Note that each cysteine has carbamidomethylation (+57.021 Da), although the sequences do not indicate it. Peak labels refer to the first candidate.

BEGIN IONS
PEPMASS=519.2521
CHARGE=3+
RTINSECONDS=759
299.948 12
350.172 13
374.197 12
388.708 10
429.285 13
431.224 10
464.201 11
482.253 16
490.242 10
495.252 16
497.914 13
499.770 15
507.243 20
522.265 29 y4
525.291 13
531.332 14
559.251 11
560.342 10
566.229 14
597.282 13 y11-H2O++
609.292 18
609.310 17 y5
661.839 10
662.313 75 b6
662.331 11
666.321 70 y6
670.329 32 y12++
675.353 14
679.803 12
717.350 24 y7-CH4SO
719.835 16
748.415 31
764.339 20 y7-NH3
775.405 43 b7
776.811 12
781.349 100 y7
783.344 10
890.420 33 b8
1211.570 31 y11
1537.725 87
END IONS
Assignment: TDKPYGIN[Deamidated]GSM[Oxidation]SLR [almost certain]
PTMs: deamidation on N8 and oxidation on M11
Chemical formula: C65H106N18O24S
Calculated monoisotopic mass: 1554.7348 Da
Bond coverage: 7 of 13
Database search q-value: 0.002
Observed mass: 1554.734 Da
Residues whose order the peaks leave open: T1-D2, P4-G6, M11-R14

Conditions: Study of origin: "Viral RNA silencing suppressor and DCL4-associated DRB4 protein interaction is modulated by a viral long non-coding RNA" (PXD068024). Organism(s): Nicotiana benthamiana. Conditions of this sample: material: leaf; treatment: TurboID-EYFP-p14 (bait); extract: streptavidin enrichment of biotinylated proteins; dose: 200 µM biotin; time: 40 h post-infiltration plus 6 h biotin; method: timsTOF Pro 2, DDA. The proteins were cleaved with trypsin.